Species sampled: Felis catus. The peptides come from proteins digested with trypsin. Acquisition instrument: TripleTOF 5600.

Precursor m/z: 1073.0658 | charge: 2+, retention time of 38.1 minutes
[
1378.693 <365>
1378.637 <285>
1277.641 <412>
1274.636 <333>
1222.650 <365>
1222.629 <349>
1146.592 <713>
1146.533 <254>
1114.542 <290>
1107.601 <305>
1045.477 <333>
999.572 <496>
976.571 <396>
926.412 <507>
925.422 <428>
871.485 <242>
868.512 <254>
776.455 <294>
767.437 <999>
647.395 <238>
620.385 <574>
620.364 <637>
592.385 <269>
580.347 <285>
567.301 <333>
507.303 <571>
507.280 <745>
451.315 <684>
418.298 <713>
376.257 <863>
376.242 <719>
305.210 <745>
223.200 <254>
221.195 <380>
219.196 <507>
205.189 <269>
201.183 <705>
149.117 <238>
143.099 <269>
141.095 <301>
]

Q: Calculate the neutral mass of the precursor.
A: With 1.00728 as the proton mass, (m/z − 1.00728) × 2 = 2144.117 Da.

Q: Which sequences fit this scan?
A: [+304.2054]-AMLFTYDQYQEK[+304.2054]
ID confidence: 0.99

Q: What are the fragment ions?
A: y1 at 451.315, b2 at 507.280, a3 at 592.385, b3 at 620.385, b4 at 767.437, y4 at 871.485, b7 at 1146.592, b8 at 1274.636, y7 at 1277.641, y8 at 1378.693

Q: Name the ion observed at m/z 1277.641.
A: The ion at m/z 1277.641 is y7, corresponding to the last 7 residues (YDQYQEK), charge 1+.

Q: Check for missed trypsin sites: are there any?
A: There are none.

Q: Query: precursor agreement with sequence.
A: The m/z should be 1073.0610 in theory, so the error is +4.5 ppm.